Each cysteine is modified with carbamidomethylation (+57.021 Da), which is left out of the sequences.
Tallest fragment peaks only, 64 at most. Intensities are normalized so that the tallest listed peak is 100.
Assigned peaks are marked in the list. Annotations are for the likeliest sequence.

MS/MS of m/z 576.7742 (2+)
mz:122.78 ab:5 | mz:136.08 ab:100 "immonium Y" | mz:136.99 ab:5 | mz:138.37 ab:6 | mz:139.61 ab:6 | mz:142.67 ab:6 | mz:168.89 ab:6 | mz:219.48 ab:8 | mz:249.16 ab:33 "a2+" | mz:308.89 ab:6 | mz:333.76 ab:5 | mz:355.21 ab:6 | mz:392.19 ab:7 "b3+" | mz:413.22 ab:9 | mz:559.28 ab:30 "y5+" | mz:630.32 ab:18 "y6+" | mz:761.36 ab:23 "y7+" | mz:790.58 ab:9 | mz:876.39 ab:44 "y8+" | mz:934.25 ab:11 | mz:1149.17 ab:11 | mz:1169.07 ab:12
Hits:
  YIDMAPTGER (confidence 0.90)
Mods: none; Formula: C49H77N13O17S; Theoretical neutral mass: 1151.5281 Da; Precursor mass error: +5.0 ppm; Matched intensity: 70%; Neutral mass: 1151.534 Da; Residues whose order the peaks leave open: Y1-I2, P6-R10

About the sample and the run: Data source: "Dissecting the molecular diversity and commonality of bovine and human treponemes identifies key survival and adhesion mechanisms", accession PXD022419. The sample: material: cell pellet. The enzyme used for digestion was trypsin. Instrument used: Q Exactive.